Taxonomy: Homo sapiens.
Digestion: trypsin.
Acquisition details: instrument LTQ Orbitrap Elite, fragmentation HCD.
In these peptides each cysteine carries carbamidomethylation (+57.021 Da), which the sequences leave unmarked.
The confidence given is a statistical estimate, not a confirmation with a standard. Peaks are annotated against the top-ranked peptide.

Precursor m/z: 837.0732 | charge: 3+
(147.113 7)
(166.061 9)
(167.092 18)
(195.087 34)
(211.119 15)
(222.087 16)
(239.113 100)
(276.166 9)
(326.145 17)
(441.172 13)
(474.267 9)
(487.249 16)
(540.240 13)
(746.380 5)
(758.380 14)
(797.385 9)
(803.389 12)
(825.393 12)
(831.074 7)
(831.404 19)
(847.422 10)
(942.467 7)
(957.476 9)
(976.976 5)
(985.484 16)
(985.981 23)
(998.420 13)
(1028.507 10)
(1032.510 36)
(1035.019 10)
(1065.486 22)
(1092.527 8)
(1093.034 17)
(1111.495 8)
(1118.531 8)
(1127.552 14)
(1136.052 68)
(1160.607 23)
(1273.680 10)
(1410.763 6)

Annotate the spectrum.
239.113 b2
1136.052 y22²⁺
1032.510 y11
985.981 y19²⁺+i
1160.607 y12
831.404 parent-NH3³⁺
326.145 b3
1093.034 y21²⁺+i
985.484 y19²⁺
211.119 a2
441.172 b4
540.240 b5
803.389 y23³⁺
1035.019 y20²⁺
1273.680 y13
847.422 y9
957.476 y10-H2O
474.267 y5
1092.527 y21²⁺
147.113 y1
831.074 parent-H2O³⁺
746.380 y8
976.976 y19-NH3²⁺

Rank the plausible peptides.
THSDVSSEQQHLKGQTGTNGGNVK
How sure: firm